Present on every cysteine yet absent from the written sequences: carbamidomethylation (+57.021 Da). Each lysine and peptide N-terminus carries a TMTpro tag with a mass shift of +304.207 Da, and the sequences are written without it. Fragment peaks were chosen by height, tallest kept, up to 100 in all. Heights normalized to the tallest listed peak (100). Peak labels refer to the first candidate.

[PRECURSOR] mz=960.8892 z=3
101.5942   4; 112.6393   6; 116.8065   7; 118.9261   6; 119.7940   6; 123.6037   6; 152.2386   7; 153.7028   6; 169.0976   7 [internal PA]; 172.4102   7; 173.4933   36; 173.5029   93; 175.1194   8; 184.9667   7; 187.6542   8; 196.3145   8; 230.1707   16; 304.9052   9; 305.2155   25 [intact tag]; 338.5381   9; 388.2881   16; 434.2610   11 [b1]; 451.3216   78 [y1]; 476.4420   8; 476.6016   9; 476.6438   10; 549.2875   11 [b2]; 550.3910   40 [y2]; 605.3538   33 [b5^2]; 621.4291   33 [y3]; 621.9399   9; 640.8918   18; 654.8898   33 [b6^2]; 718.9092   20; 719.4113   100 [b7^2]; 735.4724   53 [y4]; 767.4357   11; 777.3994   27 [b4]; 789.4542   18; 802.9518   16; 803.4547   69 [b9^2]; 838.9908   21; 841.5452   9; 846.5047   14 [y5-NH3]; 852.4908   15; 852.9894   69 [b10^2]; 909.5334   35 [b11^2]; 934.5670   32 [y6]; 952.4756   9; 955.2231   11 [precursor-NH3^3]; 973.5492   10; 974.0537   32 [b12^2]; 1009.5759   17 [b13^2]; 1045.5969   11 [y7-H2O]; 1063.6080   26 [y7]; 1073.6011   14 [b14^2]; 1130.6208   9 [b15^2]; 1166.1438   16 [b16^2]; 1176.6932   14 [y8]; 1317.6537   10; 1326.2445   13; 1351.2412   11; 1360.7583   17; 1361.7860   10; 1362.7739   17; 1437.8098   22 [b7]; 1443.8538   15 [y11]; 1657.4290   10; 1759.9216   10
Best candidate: EDLDKVEPAVIEAQNAVK
Reliability: confident
Chemical formula: C109[13C]21H217N25[15N]6O40 | Calculated monoisotopic mass: 2879.6426 Da | Precursor mass error: +1.1 ppm | Share of listed intensity explained: 61% | Backbone bonds with an ion: 15 of 17 | Source protein: Cytoplasmic dynein 1 heavy chain 1 (Dync1h1, Q9JHU4)

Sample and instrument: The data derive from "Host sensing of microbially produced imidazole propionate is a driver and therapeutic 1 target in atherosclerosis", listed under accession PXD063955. Derived from Mus musculus. enzyme=trypsin. Run on Orbitrap Fusion, fragmented with HCD.